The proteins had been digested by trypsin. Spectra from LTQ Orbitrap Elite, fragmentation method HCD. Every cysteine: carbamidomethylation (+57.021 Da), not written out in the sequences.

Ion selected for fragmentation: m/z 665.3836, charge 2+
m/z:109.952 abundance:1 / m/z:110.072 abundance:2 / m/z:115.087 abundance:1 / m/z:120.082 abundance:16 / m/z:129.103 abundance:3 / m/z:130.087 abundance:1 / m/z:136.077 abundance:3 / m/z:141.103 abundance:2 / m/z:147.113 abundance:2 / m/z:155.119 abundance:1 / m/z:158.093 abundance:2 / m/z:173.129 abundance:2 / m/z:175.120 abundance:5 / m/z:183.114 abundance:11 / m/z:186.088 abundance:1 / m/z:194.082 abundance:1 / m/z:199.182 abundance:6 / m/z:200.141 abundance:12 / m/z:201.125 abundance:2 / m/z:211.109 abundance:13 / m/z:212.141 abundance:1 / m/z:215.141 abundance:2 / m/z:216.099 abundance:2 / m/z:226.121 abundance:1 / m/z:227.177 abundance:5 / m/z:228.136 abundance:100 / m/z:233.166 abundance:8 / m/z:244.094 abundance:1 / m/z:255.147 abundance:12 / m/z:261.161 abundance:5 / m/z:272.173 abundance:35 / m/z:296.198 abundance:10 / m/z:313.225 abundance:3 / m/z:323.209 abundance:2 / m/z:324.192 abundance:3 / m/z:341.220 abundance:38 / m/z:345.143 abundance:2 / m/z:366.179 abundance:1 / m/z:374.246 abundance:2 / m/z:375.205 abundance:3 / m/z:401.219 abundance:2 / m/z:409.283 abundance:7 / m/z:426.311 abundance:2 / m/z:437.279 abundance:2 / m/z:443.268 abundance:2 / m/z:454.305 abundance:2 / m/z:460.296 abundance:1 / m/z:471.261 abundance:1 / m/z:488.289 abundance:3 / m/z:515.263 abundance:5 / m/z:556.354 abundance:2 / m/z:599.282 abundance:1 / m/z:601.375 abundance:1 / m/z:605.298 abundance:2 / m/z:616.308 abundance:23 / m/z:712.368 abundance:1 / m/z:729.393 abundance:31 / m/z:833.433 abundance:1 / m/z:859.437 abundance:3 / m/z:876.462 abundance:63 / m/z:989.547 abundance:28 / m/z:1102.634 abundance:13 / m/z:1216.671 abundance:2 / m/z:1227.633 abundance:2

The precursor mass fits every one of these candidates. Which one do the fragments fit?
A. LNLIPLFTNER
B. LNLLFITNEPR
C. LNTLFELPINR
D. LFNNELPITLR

Option B. Matches among the b and y ions: 8 for A, 14 for B, 4 for C and 4 for D.

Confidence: 99%
Assigned peaks: y1 175.120 | y2 272.173 | y3 401.219 | y4 515.263 | y5 616.308 | y6 729.393 | y7 876.462 | y8 989.547 | y9 1102.634 | y10 1216.671 | b2 228.136 | b3 341.220 | b4 454.305 | b5 601.375 | y1-NH3 158.093 | y2-NH3 255.147 | y5-NH3 599.282 | y6-NH3 712.368 | y7-NH3 859.437 | b2-NH3 211.109 | b3-H2O 323.209 | b3-NH3 324.192 | b4-NH3 437.279 | a2 200.141 | a3 313.225 | a4 426.311 | internal-LL-CO 199.182 | internal-IT 215.141 | internal-TN 216.099 | internal-LL 227.177 | internal-LF-CO 233.166 | internal-NE 244.094 | internal-LF 261.161 | internal-TNE 345.143 | internal-LLF 374.246 | internal-NLLF 488.289 | imm F 120.082